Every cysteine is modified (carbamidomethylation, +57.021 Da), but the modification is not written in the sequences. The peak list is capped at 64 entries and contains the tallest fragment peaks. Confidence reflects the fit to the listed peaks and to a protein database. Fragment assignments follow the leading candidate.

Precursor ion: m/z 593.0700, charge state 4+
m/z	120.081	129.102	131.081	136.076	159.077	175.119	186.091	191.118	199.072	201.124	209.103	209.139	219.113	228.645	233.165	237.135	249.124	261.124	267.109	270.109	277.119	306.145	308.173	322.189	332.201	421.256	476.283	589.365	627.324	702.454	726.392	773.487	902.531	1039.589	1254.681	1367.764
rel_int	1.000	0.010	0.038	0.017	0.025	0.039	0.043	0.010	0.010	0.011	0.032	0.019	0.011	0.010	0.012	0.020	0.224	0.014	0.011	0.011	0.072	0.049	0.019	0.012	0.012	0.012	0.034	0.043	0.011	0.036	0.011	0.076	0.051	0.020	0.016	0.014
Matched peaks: 120.081 Imm-F | 131.081 int(SA-CO) | 159.077 int(SA) | 175.119 y1 | 191.118 int(AF-CO) | 201.124 int(LS) | 209.103 int(AH) | 209.139 int(HV-CO) | 219.113 int(AF) | 237.135 int(HV) | 249.124 a2 | 267.109 int(HE) | 277.119 b2 | 306.145 int(SAF) | 308.173 int(AHV) | 322.189 int(LAH) | 421.256 int(LAHV) | 476.283 y4 | 589.365 y5 | 702.454 y6 | 773.487 y7 | 902.531 y8 | 1039.589 y9 | 1254.681 y11 | 1367.764 y12
Candidate: FESAFLAHVLSQHEALLSTIR, firm, 99%
PTMs: none
Monoisotopic mass: 2368.2539 Da
Share of listed intensity explained: 92%
Bonds covered: 10 of 20
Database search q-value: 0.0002

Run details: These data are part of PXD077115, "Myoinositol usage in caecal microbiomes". The origin of the sample is Gallus gallus. Culture cell pellets washed in PBS, lysed in SDS buffer, SDS-PAGE with in-gel trypsin digestion, C18 stage-tip cleanup; label-free LC-MS/MS on Orbitrap; protein-SIP analysis with Sipros4. Proteins were digested with trypsin. How were the spectra acquired? On Q Exactive HF, using HCD.